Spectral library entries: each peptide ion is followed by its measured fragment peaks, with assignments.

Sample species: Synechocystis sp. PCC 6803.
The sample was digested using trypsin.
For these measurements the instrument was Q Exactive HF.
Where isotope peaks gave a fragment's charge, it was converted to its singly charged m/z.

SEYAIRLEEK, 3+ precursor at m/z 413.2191
102.055 117 imm. E
123.080 78
126.055 382
129.102 346 y1-H2O
130.086 284 y1-NH3
133.086 55
136.076 778 imm. Y
144.065 70
147.113 328 y1
154.050 342
166.987 87
171.076 328
172.060 54
189.087 999 a2
207.113 217 int YA-CO
217.082 404 b2
235.107 100 int YA
240.134 70
247.107 59
258.145 284 y2-H2O
265.118 73
276.155 239 y2
386.066 78
394.941 95
504.292 55 int YAIR
583.355 96
674.383 89 y5
712.398 90
718.424 110
746.419 362
787.466 258 y6
825.528 92
847.467 110
857.451 56
858.503 411 y7
875.461 303
893.472 85
1021.567 710 y8
1132.599 78 y9-H2O
1150.609 58 y9
Confidence: 99%

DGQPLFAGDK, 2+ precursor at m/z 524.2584
101.071 371 imm. Q
104.053 34
127.050 61
129.102 120 y1-H2O
130.086 95 y1-NH3
145.061 109 a2
147.113 172 y1
172.071 174
173.056 260 b2
183.149 69 int PL-CO
186.087 65 int GQ
190.082 273
211.144 65 int PL
213.685 93
260.196 25
266.077 27
283.103 90 b3-H2O
284.087 30 b3-NH3
301.114 107 b3
319.161 93 y3
358.212 57 int PLF
390.198 176 y4
391.161 26 int FAGD
429.248 37 int PLFA
463.126 26
506.144 22
537.266 208 y5
543.267 64
601.297 90 int PLFAGD
650.350 87 y6
674.307 89
729.392 25 y7-H2O
747.403 999 y7
760.355 23
788.350 261
857.451 26 y8-H2O
858.435 24 y8-NH3
873.439 108
901.435 44
1047.540 71
Confidence: 99%

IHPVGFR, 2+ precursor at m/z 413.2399
110.071 214 imm. H
120.081 12 imm. F
129.102 32
136.062 18
136.076 32
138.066 15
148.977 32
162.041 13
166.061 402
166.987 52
169.133 31 int PV-CO
173.128 35
175.119 59 y1
178.134 33
197.128 19 int PV
213.944 36
213.950 41
223.155 109 a2
234.123 208
251.150 408 b2
254.146 21
275.016 13
281.099 49
288.168 14 y5^2
294.928 17
301.817 15
312.177 47
362.182 20 y3-NH3
379.208 14 y3
385.777 16
386.785 32
394.794 24
402.779 37
478.277 16 y4
515.298 14
557.319 21
558.303 48 y5-NH3
575.329 999 y5
712.388 40 y6
1037.498 23
Confidence: 99%

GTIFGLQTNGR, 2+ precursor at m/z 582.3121
103.034 38
110.961 44
120.081 196 imm. F
125.060 39
129.102 136
141.066 39 b2-H2O
142.854 39
143.163 41
157.694 39
159.076 38 b2
159.783 40
163.301 40
171.001 42
195.305 42
201.123 59
205.097 70 int FG
210.025 371
215.479 361
215.485 214
215.489 53
221.099 40
230.019 62
254.150 441 b3-H2O
255.721 39
266.324 40
272.160 80 b3
301.817 117
318.181 60 int IFG
346.183 65 y3
380.075 40
433.305 53
441.931 50
447.231 227 y4
558.264 70 y5-NH3
575.287 264 y5
688.372 136 y6
745.394 999 y7
892.462 736 y8
982.690 47
1010.070 46
Confidence: 99%

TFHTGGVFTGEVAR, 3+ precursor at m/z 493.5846
102.055 49 imm. E
110.072 196 imm. H
120.081 999 imm. F
123.081 67
129.102 68
131.070 55
133.086 50
136.076 111
158.092 41 y1-NH3
159.076 86 int TG
175.119 196 y1
176.107 53
193.956 37
214.142 415
214.148 264
221.128 139 a2
223.107 197
239.113 51 int HT
246.156 62 y2
264.065 39
336.676 40
345.224 194 y3
386.181 66 b3
406.091 123
464.133 80
474.267 130 y4
531.288 713 y5
601.271 114 b6
632.336 490 y6
642.319 65
672.346 74 a7
682.328 39 b7-H2O
700.341 194 b7
737.339 114
779.405 40 y7
847.407 42 b8
1028.678 48
1125.594 51
1402.003 38
1479.604 803
Confidence: 99%

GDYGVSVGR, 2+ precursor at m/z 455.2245
102.055 44
104.053 41
110.071 55
112.112 56
127.050 56
129.102 235
130.086 53
132.081 65
136.076 999 imm. Y
147.113 67
159.091 131
170.060 225
173.056 56 b2
175.119 125 y1
190.987 55
201.087 53
214.244 164
215.114 47 y2-NH3
221.092 89 int YG
227.139 53
232.140 55 y2
251.102 53
255.133 38
288.202 54
331.208 54 y3
375.129 38 b4-H2O
393.140 57 b4
412.217 84
418.240 570 y4
425.261 67
496.298 115
517.308 184 y5
528.314 41
574.330 589 y6
593.314 41
625.340 45
655.257 57
658.358 47
722.357 74
737.394 76 y7
Confidence: 99%